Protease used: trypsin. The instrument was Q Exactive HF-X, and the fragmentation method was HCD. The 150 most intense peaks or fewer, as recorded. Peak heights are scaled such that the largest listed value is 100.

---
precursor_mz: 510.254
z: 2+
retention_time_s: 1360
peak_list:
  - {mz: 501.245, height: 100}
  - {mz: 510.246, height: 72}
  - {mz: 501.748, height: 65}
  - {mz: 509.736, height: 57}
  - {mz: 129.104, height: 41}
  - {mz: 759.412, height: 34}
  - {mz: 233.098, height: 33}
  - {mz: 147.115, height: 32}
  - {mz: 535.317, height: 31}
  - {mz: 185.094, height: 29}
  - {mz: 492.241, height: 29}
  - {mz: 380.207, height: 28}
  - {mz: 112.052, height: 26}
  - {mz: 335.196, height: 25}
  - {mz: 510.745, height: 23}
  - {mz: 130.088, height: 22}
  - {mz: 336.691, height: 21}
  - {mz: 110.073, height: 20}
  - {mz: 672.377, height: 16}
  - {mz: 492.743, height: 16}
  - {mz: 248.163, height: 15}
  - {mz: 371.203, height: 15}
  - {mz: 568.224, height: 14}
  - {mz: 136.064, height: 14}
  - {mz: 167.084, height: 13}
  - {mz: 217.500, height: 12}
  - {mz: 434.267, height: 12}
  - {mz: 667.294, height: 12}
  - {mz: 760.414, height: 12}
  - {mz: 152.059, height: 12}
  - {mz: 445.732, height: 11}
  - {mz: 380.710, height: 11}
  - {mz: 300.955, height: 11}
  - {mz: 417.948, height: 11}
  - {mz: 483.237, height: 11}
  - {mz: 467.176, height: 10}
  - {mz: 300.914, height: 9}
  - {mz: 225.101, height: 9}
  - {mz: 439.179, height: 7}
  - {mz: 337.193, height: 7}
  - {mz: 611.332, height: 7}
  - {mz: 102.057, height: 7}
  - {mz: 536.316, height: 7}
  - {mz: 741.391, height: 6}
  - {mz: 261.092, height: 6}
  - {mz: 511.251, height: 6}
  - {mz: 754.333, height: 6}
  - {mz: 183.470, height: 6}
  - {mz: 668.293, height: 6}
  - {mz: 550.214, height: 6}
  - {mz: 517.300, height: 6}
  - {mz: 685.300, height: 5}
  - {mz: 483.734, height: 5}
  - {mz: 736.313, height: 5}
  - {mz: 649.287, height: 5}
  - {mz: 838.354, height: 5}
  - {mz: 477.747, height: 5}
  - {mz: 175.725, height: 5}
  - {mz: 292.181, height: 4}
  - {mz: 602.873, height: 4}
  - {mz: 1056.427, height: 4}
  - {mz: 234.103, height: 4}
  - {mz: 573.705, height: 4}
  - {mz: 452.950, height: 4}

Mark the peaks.
102.057 is a1 | 110.073 is Imm-H | 129.104 is y1-H2O | 130.088 is y1-NH3 | 147.115 is y1 | 225.101 is internal SH | 233.098 is a2 | 234.103 is a2 13C | 248.163 is y2 | 261.092 is b2 | 335.196 is y3 | 336.691 is y6++ | 337.193 is y6++ 13C | 371.203 is y7-H2O++ | 380.207 is y7++ | 380.710 is y7++ 13C | 434.267 is y4 | 445.732 is y8++ | 467.176 is b4-H2O | 501.245 is parent-H2O++ | 501.748 is parent-H2O++ 13C | 517.300 is y5-H2O | 535.317 is y5 | 536.316 is y5 13C | 568.224 is b5-H2O | 667.294 is b6-H2O | 668.293 is b6-H2O 13C | 672.377 is y6 | 685.300 is b6 | 741.391 is y7-H2O | 754.333 is b7-H2O | 759.412 is y7 | 760.414 is y7 13C

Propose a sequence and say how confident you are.
EMSHTVSTK, 99%

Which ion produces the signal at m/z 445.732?
m/z 445.732, ion y8++, the last 8 residues (MSHTVSTK), charge 2+.